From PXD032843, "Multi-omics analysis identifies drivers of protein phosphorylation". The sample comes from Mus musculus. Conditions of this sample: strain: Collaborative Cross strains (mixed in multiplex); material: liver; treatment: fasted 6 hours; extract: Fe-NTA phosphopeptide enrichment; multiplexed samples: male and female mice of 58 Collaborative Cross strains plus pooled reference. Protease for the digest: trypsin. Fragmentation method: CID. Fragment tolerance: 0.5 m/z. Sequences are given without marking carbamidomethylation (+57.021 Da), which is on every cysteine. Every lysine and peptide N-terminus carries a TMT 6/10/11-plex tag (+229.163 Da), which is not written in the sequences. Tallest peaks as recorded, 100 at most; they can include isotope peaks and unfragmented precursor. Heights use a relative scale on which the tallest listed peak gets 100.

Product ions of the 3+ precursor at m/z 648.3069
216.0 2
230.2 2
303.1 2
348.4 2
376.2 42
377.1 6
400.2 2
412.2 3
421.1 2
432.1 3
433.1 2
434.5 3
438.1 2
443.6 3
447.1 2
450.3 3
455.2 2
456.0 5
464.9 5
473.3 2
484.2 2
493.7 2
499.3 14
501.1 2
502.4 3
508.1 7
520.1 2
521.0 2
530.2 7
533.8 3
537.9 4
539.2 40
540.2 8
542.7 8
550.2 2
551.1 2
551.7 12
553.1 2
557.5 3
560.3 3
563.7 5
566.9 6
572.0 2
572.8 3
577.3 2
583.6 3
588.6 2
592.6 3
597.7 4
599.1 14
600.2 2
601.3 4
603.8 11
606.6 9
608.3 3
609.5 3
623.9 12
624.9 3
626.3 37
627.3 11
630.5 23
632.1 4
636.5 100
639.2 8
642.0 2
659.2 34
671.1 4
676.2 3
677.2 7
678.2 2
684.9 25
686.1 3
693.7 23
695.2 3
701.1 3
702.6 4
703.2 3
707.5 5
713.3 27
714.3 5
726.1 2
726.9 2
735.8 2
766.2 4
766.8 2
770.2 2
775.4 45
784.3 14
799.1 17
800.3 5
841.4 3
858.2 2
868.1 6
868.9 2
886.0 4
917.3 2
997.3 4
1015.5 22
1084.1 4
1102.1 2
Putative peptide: S(ph)SSDLSESQSSYK (possible, 45%); SS(ph)SDLSESQSSYK (possible, 40%); SSS(ph)DLSESQSSYK (unlikely, 15%)
Too few site-determining ions to place the modification firmly.
Neutral mass: 1941.899 Da
Ion assignments (best match):
mz,ion
376.2,y1
539.2,y2
626.3,y3
713.3,y4
841.4,y5
572.8,y8++
686.1,b4
799.1,b5
1015.5,b7
551.7,b8++
659.2,b10++
784.3,b12++
917.3,b7-H3PO4
499.3,b7-H2O++
542.7,b8-H2O++
606.6,b9-H2O++
693.7,b11-H2O++
775.4,b12-H2O++
377.1,y1 iso1
540.2,y2 iso1
627.3,y3 iso1
714.3,y4 iso1
800.3,b5 iso1